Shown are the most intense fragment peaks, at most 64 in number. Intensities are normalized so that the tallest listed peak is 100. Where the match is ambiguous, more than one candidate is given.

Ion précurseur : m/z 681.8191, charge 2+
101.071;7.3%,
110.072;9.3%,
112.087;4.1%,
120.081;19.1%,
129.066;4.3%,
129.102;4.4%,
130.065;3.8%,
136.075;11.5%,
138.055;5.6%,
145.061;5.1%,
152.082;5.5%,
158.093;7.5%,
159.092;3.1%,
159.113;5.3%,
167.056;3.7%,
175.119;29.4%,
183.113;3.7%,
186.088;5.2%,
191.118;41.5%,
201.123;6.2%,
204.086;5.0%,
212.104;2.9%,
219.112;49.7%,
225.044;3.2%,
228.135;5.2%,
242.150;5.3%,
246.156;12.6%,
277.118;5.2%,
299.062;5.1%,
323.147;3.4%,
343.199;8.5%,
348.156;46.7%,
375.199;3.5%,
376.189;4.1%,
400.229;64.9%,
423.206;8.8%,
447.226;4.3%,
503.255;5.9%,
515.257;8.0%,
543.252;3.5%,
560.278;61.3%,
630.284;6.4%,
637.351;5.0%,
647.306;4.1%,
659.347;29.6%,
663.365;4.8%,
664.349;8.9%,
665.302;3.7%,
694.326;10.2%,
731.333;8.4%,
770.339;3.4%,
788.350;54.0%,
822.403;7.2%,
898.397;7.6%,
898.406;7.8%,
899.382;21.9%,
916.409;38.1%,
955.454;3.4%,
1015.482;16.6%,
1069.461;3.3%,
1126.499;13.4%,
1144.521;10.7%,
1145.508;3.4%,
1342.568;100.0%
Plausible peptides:
#1 AFEVQGTDDPQR	very strong, 99%
Formula: C57H87N17O22 | Precursor mass error: +1.8 ppm | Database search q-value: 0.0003 | Observed mass: 1361.624 Da | Stretches of unproven order: A1-F2, P10-Q11
Fragment annotation: {"immonium Q": 101.071, "immonium R-NH3": 112.087, "immonium F": 120.081, "y1-NH3+": 158.093, "y1+": 175.119, "int(QG)": 186.088, "a2+": 191.118, "b2+": 219.112, "int(VQ)": 228.135, "int(FE)": 277.118, "b3+": 348.156, "int(FEV)": 376.189, "y3+": 400.229, "b4+": 447.226, "y4+": 515.257, "y5+": 630.284, "y6+": 731.333, "y7-H2O+": 770.339, "y7+": 788.350, "y8-H2O+": 898.397, "y8-NH3+": 899.382, "y8+": 916.409, "y9+": 1015.482, "y10+": 1144.521}

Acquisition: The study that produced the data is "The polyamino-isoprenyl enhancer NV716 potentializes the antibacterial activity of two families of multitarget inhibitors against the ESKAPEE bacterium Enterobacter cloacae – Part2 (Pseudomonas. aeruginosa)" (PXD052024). Species sampled: Pseudomonas aeruginosa BWHPSA046. Experimental condition: strain: PAO1; material: total cell lysate; extract: streptavidin enrichment of desthiobiotin-clicked proteins. Proteins were digested with trypsin. The data come from Q Exactive Plus. Note that fragments of known charge are reported as if singly charged.